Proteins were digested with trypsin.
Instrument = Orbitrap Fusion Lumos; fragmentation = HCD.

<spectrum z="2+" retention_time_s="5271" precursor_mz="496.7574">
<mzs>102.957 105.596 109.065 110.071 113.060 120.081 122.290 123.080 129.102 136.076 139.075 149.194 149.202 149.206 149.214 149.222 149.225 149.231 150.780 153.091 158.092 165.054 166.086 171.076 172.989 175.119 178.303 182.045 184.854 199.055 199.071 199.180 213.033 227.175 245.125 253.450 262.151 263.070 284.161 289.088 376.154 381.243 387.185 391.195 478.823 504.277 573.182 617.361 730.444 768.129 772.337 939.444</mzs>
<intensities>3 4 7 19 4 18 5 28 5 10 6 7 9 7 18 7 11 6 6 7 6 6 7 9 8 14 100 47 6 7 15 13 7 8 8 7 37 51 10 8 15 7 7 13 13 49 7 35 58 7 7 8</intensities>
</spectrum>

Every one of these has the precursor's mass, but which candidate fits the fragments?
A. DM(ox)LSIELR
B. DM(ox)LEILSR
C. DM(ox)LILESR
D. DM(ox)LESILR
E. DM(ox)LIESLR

Option C. b and y ions matched: 5 for A, 6 for B, 8 for C, 5 for D and 6 for E.

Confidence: confident
Peak assignments: 158.092 y(1)-NH3, 175.119 y(1), 199.071 b(2)-CH4SO, 245.125 y(2)-NH3, 262.151 y(2), 263.070 b(2), 376.154 b(3), 391.195 y(3), 504.277 y(4), 617.361 y(5), 730.444 y(6)